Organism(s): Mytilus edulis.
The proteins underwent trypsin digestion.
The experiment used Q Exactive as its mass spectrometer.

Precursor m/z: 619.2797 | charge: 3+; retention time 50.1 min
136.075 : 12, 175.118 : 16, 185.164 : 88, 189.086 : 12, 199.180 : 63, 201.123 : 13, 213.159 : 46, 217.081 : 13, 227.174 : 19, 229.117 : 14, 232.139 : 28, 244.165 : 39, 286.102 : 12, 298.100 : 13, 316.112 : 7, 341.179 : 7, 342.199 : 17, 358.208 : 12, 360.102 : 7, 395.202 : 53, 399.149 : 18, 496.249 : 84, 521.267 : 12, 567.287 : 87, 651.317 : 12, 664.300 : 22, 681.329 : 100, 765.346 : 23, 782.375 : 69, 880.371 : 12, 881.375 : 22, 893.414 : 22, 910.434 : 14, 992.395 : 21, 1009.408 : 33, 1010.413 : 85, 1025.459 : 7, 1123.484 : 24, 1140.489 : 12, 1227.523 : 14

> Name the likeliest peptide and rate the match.
#1 IVEADTSDDQTNATYGR (confidence 99%)

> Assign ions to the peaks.
175.118	y1
232.139	y2
395.202	y3
496.249	y4
567.287	y5
681.329	y6
782.375	y7
910.434	y8
1025.459	y9
1140.489	y10
1227.523	y11
213.159	b2
342.199	b3
664.300	y6-NH3
765.346	y7-NH3
893.414	y8-NH3
185.164	a2
189.086	internal-TS
201.123	internal-VE-CO
217.081	internal-DT
229.117	internal-VE
298.100	internal-EAD-H2O
316.112	internal-EAD
136.075	immonium Y